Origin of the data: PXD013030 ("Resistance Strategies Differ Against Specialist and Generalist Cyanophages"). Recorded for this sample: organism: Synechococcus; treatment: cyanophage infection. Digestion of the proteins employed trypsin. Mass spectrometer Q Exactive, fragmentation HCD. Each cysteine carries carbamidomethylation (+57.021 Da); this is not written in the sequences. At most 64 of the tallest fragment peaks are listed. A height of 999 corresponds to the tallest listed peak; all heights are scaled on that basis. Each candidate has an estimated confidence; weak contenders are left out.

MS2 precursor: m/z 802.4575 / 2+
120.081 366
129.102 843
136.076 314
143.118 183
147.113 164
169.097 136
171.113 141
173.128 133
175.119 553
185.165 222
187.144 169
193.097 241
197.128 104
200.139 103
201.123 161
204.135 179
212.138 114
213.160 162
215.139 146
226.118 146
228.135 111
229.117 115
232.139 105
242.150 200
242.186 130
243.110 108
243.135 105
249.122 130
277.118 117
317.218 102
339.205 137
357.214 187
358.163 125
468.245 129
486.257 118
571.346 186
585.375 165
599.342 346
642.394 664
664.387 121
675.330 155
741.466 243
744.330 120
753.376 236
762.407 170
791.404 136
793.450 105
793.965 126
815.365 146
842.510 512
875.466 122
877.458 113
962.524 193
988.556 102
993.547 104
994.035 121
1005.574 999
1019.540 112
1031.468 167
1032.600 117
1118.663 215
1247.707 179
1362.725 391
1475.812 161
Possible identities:
1) KLDEIYTVGPITVR | 99%
Modifications: none; Molecular formula: C73H122N18O22; Matched intensity: 57%; Bond coverage: 10 of 13; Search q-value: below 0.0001; Precursor neutral mass: 1602.900 Da
Peak identities:
120.081 366 unassigned
129.102 843 unassigned
136.076 314 immonium Y
143.118 183 unassigned
147.113 164 unassigned
169.097 136 unassigned
171.113 141 unassigned
173.128 133 internal TV-CO
175.119 553 y1
185.165 222 unassigned
187.144 169 internal IT-CO
193.097 241 unassigned
197.128 104 internal IT-H2O
200.139 103 unassigned
201.123 161 internal TV
204.135 179 unassigned
212.138 114 unassigned
213.160 162 unassigned
215.139 146 internal IT
226.118 146 unassigned
228.135 111 unassigned
229.117 115 internal LD
232.139 105 unassigned
242.150 200 unassigned
242.186 130 b2
243.110 108 unassigned
243.135 105 internal EI
249.122 130 unassigned
277.118 117 unassigned
317.218 102 unassigned
339.205 137 b3-H2O
357.214 187 b3
358.163 125 internal LDE
468.245 129 b4-H2O
486.257 118 b4
571.346 186 a5
585.375 165 y5
599.342 346 b5
642.394 664 y6
664.387 121 unassigned
675.330 155 unassigned
741.466 243 y7
744.330 120 unassigned
753.376 236 unassigned
762.407 170 b6
791.404 136 unassigned
793.450 105 prec-H2O 2+
793.965 126 unassigned
815.365 146 unassigned
842.510 512 y8
875.466 122 unassigned
877.458 113 unassigned
962.524 193 b8
988.556 102 y9-NH3
993.547 104 unassigned
994.035 121 unassigned
1005.574 999 y9
1019.540 112 b9
1031.468 167 unassigned
1032.600 117 unassigned
1118.663 215 y10
1247.707 179 y11
1362.725 391 y12
1475.812 161 y13